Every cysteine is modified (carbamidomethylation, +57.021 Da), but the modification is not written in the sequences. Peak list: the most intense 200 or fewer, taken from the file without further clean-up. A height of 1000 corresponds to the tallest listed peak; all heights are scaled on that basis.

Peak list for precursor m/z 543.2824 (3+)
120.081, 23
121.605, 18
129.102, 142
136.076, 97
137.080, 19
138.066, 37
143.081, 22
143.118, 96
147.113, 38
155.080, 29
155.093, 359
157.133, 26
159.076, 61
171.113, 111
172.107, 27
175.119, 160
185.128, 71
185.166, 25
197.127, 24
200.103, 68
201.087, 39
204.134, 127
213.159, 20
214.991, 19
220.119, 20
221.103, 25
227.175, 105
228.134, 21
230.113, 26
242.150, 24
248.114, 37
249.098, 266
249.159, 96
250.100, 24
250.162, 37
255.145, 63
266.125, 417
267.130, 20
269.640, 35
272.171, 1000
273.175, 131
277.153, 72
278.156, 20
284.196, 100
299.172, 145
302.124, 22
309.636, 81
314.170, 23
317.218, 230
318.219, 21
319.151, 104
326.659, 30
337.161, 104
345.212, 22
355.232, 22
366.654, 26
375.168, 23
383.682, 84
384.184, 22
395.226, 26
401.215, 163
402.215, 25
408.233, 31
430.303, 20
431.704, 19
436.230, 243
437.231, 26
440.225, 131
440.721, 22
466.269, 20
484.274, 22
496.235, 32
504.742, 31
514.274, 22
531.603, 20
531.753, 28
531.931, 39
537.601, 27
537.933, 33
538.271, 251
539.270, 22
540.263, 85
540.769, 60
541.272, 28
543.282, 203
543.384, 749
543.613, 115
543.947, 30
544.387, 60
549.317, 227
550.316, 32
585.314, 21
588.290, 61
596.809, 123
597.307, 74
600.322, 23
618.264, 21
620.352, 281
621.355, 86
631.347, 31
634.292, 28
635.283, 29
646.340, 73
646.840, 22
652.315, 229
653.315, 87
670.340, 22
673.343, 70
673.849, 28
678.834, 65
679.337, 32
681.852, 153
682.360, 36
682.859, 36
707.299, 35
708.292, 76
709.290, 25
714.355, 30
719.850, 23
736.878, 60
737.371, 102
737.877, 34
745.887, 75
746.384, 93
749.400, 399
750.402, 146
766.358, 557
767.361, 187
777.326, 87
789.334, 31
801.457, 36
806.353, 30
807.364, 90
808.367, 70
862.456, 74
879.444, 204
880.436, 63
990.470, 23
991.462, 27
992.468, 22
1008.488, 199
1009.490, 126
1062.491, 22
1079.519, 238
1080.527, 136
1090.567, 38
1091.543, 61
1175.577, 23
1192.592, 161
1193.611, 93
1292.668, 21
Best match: HQAVLAEINNHEPR - very high
PTMs: none
Precursor mass error: +1.7 ppm
Backbone bonds with an ion: 13 of 13
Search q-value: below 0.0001
Measured neutral mass: 1626.825 Da
Order not fixed by the main ion series: none
Fragment ions:
143.118 internal AV-CO
157.133 internal LA-CO
171.113 internal AV
172.107 internal QA-CO
175.119 y1
185.128 internal LA
185.166 internal VL-CO
200.103 internal QA
201.087 internal AE
213.159 internal VL
228.134 internal IN
248.114 b2-H2O
249.098 b2-NH3
250.100 b2-NH3 isotope
255.145 y2-NH3
266.125 b2
267.130 b2 isotope
269.640 y4++
272.171 y2
273.175 y2 isotope
284.196 internal AVL
299.172 internal QAV
314.170 internal LAE
319.151 b3-H2O
326.659 y5++
337.161 b3
355.232 internal AVLA
375.168 y6-NH3++
383.682 y6++
384.184 y6++ isotope
401.215 y3
402.215 y3 isotope
408.233 a4
436.230 b4
437.231 b4 isotope
440.225 y7++
496.235 y8-NH3++
504.742 y8++
531.753 y9-NH3++
537.601 parent-NH3+++
537.933 parent-NH3+++ isotope
538.271 y4
539.270 y4 isotope
540.263 y9++
540.769 y9++ isotope
541.272 y9++ 2nd isotope
543.282 parent+++
543.613 parent+++ isotope
543.947 parent+++ 2nd isotope
549.317 b5
550.316 b5 isotope
588.290 y10-NH3++
596.809 y10++
597.307 y10++ isotope
620.352 b6
621.355 b6 isotope
635.283 y5-NH3
646.340 y11++
646.840 y11++ isotope
652.315 y5
653.315 y5 isotope
673.343 y12-NH3++
673.849 y12-NH3++ isotope
678.834 b12++
679.337 b12++ isotope
681.852 y12++
682.360 y12++ isotope
682.859 y12++ 2nd isotope
736.878 y13-H2O++
737.371 y13-NH3++
737.877 y13-NH3++ isotope
745.887 y13++
746.384 y13++ isotope
749.400 b7
750.402 b7 isotope
766.358 y6
767.361 y6 isotope
879.444 y7
990.470 y8-H2O
991.462 y8-NH3
992.468 y8-NH3 isotope
1008.488 y8
1009.490 y8 isotope
1062.491 y9-NH3
1079.519 y9
1080.527 y9 isotope
1090.567 b10
1175.577 y10-NH3
1192.592 y10

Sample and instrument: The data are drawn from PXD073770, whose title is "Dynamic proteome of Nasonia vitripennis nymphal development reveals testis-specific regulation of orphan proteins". The sample was taken from Nasonia vitripennis. The proteins underwent trypsin digestion. The data come from Q Exactive HF.